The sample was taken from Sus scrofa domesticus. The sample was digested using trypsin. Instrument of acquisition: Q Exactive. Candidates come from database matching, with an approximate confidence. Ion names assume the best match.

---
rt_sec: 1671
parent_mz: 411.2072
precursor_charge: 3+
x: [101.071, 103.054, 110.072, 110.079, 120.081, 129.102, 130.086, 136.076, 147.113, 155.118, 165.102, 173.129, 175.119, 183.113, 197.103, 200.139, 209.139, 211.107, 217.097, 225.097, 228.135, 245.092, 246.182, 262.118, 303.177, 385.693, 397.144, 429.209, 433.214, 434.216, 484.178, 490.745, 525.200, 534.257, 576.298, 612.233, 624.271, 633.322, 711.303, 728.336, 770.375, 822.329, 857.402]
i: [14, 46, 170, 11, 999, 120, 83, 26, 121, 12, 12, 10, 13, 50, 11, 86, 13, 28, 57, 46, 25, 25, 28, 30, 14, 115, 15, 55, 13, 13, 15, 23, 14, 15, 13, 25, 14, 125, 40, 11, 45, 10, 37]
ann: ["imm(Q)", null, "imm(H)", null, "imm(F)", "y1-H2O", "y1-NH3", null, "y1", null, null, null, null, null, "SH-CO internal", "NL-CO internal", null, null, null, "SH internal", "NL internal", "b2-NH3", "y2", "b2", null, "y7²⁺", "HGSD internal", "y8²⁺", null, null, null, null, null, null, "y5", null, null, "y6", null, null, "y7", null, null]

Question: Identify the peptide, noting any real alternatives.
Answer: {"FNLSHGSDQVK": "almost certain, 99%"}

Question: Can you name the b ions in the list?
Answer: b2.